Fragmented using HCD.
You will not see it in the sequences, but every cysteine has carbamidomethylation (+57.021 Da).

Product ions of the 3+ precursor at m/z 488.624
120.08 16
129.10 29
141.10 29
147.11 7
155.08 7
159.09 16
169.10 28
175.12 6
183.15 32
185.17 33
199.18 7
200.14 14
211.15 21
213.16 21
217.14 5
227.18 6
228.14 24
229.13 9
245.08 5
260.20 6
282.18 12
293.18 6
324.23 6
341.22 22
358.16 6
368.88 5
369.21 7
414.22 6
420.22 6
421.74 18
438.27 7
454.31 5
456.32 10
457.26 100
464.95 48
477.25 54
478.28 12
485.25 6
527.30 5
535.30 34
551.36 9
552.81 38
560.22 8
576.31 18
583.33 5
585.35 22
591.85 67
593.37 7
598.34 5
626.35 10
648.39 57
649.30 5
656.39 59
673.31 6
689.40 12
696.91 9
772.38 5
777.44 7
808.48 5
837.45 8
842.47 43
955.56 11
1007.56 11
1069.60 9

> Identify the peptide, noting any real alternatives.
APLLNLWAKPQGR
Conf.: very strong

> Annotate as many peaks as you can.
457.26 y4, 591.85 y10²⁺, 656.39 y6, 648.39 y11²⁺, 464.95 y12³⁺, 842.47 y7, 535.30 y9²⁺, 183.15 internal-PL-CO, 141.10 a2, 169.10 b2, 228.14 internal-LN, 585.35 y5, 341.22 internal-LLN, 211.15 internal-PL, 421.74 y7²⁺, 159.09 W immonium, 200.14 internal-AK, 282.18 b3, 478.28 y8²⁺, 955.56 y8, 1069.60 y9, 229.13 y4²⁺, 551.36 internal-PLLNL, 696.91 y12²⁺, 438.27 internal-PLLN, 199.18 internal-LL-CO, 324.23 internal-PLL, 414.22 internal-NLW, 485.25 internal-NLWA, 175.12 y1, 293.18 y5²⁺, 227.18 internal-LL, 454.31 internal-LLNL, 808.48 b7, 583.33 y10-NH3²⁺